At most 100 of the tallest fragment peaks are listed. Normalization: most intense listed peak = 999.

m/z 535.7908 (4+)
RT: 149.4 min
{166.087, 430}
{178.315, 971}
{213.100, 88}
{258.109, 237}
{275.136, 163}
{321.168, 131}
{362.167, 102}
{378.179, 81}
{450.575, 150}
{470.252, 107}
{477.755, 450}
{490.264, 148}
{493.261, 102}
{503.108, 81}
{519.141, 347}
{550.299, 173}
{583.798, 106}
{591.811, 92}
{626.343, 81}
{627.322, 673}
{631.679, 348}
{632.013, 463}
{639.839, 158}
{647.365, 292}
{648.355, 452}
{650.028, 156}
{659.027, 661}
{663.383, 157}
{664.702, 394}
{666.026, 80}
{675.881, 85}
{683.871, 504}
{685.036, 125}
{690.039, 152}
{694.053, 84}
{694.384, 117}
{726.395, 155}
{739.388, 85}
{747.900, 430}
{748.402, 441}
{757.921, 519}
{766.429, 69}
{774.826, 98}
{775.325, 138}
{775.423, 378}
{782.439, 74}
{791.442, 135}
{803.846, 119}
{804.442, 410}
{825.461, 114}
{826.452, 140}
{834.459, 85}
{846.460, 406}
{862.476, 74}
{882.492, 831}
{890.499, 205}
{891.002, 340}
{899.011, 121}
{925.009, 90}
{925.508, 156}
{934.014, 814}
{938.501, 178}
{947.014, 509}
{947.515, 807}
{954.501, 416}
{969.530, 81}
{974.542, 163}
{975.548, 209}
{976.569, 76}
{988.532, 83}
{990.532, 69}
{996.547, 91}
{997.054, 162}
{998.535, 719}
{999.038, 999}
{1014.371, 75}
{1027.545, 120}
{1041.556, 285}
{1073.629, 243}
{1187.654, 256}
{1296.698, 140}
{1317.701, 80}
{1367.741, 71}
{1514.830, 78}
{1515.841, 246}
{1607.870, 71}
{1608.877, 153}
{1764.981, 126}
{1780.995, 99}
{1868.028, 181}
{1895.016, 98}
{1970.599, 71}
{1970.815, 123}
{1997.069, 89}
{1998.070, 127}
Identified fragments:
166.09 y1+ +F
550.30 y4+ +REV
663.38 y5+ +I
791.44 y6+ +Q
862.48 y7+ +A
834.46 y14++
378.18 z3+ +EVF
647.37 z5+ +IR
775.42 z6+ +Q
846.46 z7+ +A
1187.65 z10+ +DLI
1514.83 z13+ +VVE
757.92 z13++
826.45 z14++ +H
890.50 z15++ +K
934.01 z16++ +S
998.54 z17++ +E
666.03 z17+++
685.04 z18+++ +G
258.11 b3+ +AGE
639.84 b12++
450.58 b13+++ +A
739.39 b14++ +Q
493.26 b14+++
938.50 b17++ +IRE
659.03 b18+++ +V
275.14 c3+ +AGE
362.17 c4+ +S
490.26 c5+ +K
627.32 c6+ +H
726.40 c7+ +V
825.46 c8+ +V
954.50 c9+ +E
477.76 c9++
591.81 c11++ +DL
648.36 c12++ +I
683.87 c13++ +A
747.90 c14++ +Q
1607.87 c15+ +I
804.44 c15++
882.49 c16++ +R
947.01 c17++ +E
631.68 c17+++
996.55 c18++ +V
664.70 c18+++
1317.70 z11+H+
1515.84 z13+H+
1781.00 z15+H+
1868.03 z16+H+
1997.07 z17+H+
632.01 c17+++ isotope
748.40 c14++ isotope
891.00 z15++ isotope
947.52 c17++ isotope
997.05 c18++ isotope
999.04 z17++ isotope
1998.07 z17+H+ isotope
Putative IDs:
1) AGESKHVVEDLIAQIREVF (99%)
Modifications: none
Calculated monoisotopic mass: 2139.1324 Da
Order not shown by the fragments: D10-L11

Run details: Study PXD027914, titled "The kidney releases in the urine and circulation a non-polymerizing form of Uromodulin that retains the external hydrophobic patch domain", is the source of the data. The specimen is from Homo sapiens. Sample details: method: Orbitrap Fusion Lumos, chymotrypsin digest, EThcD. Protease: chymotrypsin. Fragment ions were generated by EThcD.